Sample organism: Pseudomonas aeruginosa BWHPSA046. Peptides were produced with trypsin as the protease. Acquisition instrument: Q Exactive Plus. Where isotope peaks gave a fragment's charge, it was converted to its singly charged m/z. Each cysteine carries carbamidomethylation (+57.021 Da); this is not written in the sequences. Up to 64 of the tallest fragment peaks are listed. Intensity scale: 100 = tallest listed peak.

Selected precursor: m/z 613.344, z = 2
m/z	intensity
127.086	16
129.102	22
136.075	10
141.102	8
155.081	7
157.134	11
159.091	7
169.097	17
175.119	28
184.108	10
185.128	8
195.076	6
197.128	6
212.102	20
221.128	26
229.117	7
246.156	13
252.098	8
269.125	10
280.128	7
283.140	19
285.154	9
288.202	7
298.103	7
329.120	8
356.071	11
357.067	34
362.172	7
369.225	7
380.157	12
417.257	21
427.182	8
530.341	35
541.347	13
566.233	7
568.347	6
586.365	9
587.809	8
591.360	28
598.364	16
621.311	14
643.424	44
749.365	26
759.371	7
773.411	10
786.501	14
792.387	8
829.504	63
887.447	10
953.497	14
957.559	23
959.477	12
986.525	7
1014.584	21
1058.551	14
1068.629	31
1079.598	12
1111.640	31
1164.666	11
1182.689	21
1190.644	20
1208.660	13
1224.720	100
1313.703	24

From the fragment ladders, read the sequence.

Precursor m/z = 613.344, charge = 2+, neutral mass = 1224.673 Da.

Here is the y series, read from the C-terminus and starting from water plus a proton (19.018):
y1 175.119: +156.101 = R
y2 246.156: +71.037 = A
y3 417.257: +171.101 = K(+43.01)
y4 530.341: +113.084 = L/I
y5 643.424: +113.083 = L/I
y6 829.504: +186.080 = W
y7 957.559: +128.055 = Q
y8 1014.584: +57.025 = G
y9 1111.640: +97.056 = P
MH+ minus the last y ion: 114.04 = N

The b series is read from the N-terminus and starts from a proton (1.007):
b2 212.102: +211.095 = a gap that may be N + P (this step gives no order)
b3 269.125: +57.023 = G

Peptide matched to the spectrum: NPGQWLIK(+43.01)AR, computed mass 1224.673 Da. The steps do not tell L from I, so the letters chosen there are not shown by the ladders.

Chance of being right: 90%
Fragment annotation:
159.091,immonium W
175.119,y(1)
184.108,a(2)
195.076,b(2)-NH3
212.102,b(2)
246.156,y(2)
252.098,b(3)-NH3
269.125,b(3)
283.140,PGQ internal
380.157,b(4)-NH3
417.257,y(3)
530.341,y(4)
566.233,b(5)-NH3
643.424,y(5)
829.504,y(6)
957.559,y(7)
1014.584,y(8)
1111.640,y(9)